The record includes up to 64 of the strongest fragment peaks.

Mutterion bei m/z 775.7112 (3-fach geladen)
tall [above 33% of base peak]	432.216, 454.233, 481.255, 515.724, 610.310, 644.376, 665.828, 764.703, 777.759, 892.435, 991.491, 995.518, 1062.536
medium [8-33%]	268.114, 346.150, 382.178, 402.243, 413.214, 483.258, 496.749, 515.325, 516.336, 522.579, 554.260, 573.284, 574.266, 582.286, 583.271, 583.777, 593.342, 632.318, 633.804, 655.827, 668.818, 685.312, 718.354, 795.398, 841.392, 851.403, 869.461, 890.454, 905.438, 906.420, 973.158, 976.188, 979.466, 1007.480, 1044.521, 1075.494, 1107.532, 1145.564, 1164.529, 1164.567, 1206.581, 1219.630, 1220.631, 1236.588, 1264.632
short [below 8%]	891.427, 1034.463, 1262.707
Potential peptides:
- VMIHQ[+0.9840]PSGGAQGVATDMEINLR	probable, 95%
Elemental formula: C97H161N29O33S2 | Precursor error: -5.8 ppm | Matched intensity: 38% | Bond coverage: 12 of 21 | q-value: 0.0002 | Protein's organism: Flavobacterium johnsoniae | Precursor neutral mass: 2324.112 Da
Peak annotations:
991.491	y8
1062.536	y9
644.376	y5
610.310	b5
481.255	b4
718.354	b15++
632.318	b13++
851.403	b8
574.266	b12-NH3++
979.466	b10
1044.521	y9-H2O
1164.529	b12
515.325	y4
402.243	y3
841.392	b17++
1107.532	b11
890.454	y7
554.260	b11++

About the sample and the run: Species sampled: Flavobacterium johnsoniae. Experimental condition: medium: CYE medium. The proteins were cleaved with trypsin. The peptides were measured on timsTOF Pro.